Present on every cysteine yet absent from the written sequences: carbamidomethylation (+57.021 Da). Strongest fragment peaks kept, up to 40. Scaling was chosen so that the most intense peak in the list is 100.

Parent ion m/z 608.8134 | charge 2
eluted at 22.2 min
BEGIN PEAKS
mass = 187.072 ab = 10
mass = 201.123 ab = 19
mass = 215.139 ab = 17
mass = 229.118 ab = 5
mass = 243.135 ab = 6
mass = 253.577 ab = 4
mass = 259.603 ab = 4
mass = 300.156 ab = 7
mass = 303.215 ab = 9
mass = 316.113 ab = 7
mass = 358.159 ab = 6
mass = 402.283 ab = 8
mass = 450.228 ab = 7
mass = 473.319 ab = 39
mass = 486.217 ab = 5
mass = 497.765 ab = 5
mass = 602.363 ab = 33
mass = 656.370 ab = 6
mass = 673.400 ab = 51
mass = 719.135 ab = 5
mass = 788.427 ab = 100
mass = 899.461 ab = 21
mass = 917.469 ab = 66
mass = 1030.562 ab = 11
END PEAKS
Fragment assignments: y2 +KR at 303.215, y3 +V at 402.283, y4 +A at 473.319, y5 +E at 602.363, y6 +A at 673.400, y7 +D at 788.427, y8 +E at 917.469, y9 +L at 1030.562, b2 +AD at 187.072, b3 +L at 300.156, y6-NH3 at 656.370, y8-H2O at 899.461, internal DL-CO at 201.123, internal LE-CO at 215.139, internal DL at 229.118, internal LE at 243.135, internal EDA at 316.113, internal DLE at 358.159
Top candidate: ADLEDAEAVKR
Confidence in the match: almost certain, 99%
Mods: none; Molecular formula: C50H85N15O20; Calculated mass: 1215.6095 Da; Mass error: +2.2 ppm; Share of listed intensity explained: 93%; Bonds covered: 8 of 10; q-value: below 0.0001; Measured neutral mass: 1215.612 Da; Order not shown by the fragments: A1-D2, K10-R11

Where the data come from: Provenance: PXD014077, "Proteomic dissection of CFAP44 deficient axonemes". Source organism: Leishmania mexicana MHOM/GT/2001/U1103. Promastigotes extracted with 1% octylglucoside, then 1M NaCl; flagellar skeletons purified by sucrose gradient centrifugation; FASP tryptic digestion; LC-MS/MS on Q Exactive; label-free quantitation (SINQ). Sample details: strain: MHOM/GT/2001/U1103 Cas9 T7; material: flagellar skeletons (axonemes) of promastigotes; genotype: parental (Cas9 T7); extract: detergent- and salt-insoluble flagellar skeleton fraction. Peptides were produced with trypsin as the protease. Tandem mass spectra were obtained on Q Exactive by means of HCD fragmentation.